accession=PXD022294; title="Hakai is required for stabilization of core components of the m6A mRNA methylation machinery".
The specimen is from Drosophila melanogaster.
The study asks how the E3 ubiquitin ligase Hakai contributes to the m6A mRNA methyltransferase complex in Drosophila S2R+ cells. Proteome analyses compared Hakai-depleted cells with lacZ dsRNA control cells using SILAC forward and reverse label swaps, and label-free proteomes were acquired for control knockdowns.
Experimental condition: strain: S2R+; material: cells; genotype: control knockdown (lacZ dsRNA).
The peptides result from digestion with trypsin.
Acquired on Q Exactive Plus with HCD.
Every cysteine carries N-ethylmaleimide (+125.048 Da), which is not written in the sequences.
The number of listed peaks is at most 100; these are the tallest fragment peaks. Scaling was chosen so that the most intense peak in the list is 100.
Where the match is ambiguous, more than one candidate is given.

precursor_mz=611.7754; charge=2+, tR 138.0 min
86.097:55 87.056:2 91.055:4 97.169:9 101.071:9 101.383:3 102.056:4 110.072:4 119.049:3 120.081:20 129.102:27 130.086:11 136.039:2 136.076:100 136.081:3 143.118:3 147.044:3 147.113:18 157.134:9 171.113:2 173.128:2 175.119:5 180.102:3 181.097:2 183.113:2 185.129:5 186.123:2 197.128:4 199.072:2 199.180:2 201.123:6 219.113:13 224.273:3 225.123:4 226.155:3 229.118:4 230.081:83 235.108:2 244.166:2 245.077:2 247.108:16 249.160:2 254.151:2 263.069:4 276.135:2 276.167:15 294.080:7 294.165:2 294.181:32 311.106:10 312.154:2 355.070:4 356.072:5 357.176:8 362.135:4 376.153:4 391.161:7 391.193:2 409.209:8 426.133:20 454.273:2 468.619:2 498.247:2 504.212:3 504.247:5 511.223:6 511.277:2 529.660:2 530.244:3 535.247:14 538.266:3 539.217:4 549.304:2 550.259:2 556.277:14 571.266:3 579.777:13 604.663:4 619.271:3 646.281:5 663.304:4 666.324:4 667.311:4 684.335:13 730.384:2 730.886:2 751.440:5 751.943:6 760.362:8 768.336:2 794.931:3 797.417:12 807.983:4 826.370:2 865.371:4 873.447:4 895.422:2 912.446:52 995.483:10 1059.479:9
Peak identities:
* 86.10 = imm L/I
* 101.07 = imm Q
* 120.08 = imm F
* 129.10 = y1-H2O
* 130.09 = y1-NH3
* 136.08 = imm Y
* 147.11 = y1
* 201.12 = int(DI-CO)
* 229.12 = int(DI)
* 247.11 = b2-CH4SO
* 263.07 = int(M(ox)D)
* 276.14 = int(QF)
* 294.18 = y2
* 311.11 = b2
* 357.18 = int(DIQ)
* 362.14 = b3-CH4SO
* 376.15 = int(M(ox)DI)
* 391.16 = int(QFD)
* 391.19 = y3-H2O
* 409.21 = y3
* 426.13 = b3
* 498.25 = y8-CH4SO++
* 504.21 = int(M(ox)DIQ)
* 504.25 = int(DIQF)
* 511.22 = a4
* 530.24 = y8++
* 538.27 = y4-H2O
* 539.22 = b4
* 556.28 = y4
* 579.78 = precursor-CH4SO++
* 666.32 = y5-H2O
* 667.31 = y5-NH3
* 684.34 = y5
* 797.42 = y6
* 865.37 = b7-CH4SO
* 895.42 = y7-NH3
* 912.45 = y7
* 995.48 = y8-CH4SO
* 1059.48 = y8
Best match: YM(ox)DIQFDFK
Estimated probability: 99%
Next best: none found
Modifications: oxidation on M2 | Theoretical neutral mass: 1221.5376 Da | Precursor mass error: -1.1 ppm | Bond coverage: 8 of 8 | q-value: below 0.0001